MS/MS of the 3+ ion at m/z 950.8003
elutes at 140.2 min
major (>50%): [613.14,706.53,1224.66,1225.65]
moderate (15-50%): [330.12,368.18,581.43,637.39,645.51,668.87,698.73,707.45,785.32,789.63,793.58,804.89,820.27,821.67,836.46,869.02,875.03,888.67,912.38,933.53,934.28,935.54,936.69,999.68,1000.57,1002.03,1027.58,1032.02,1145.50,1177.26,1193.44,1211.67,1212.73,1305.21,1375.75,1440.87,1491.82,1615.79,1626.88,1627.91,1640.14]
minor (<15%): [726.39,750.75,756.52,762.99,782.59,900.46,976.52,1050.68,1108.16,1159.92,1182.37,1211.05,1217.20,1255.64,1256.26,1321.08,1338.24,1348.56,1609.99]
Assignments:
- 789.63: y7
- 999.68: y9 +PI
- 1224.66: y11 +PQ
- 613.14: y11++
- 762.99: y14++ +GGW
- 976.52: y18++
- 1027.58: b9
- 1211.67: b11 +LA
- 1440.87: b14 +DGG
- 1626.88: b15 +W
- 1255.64: b23++
- 1225.65: y11 isotope
- 1627.91: b15 isotope
Best match: EVPQNMLSQLADGGWPQPIVDAYGEK(+8)
Estimated confidence: high, 90%
Chemical formula: C120[13C]6H192N30[15N]2O41S
Matched intensity: 32%
Species: Staphylococcus aureus
Residues whose order the peaks leave open: E1-S8, L10-A11, P16-Q17, P18-I19, V20-Y23, G24-K26

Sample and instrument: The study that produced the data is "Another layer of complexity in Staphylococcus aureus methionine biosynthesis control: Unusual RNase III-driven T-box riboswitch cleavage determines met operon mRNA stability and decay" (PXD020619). This sample is of Staphylococcus aureus subsp. aureus str. Newman origin. The study examines how a T-box riboswitch and RNase III/RNase J-mediated RNA decay control the methionine biosynthesis operon metICFE-mdh in Staphylococcus aureus. For proteomics, bacteria grown in chemically defined medium without methionine were given methionine and sampled over time, both for label-free protein quantification and for protein half-life determination by a SILAC-style heavy/light arginine and lysine medium switch. Protein cleavage by trypsin. Which fragmentation method? CID. Expect fragment mass errors of up to 0.5 m/z.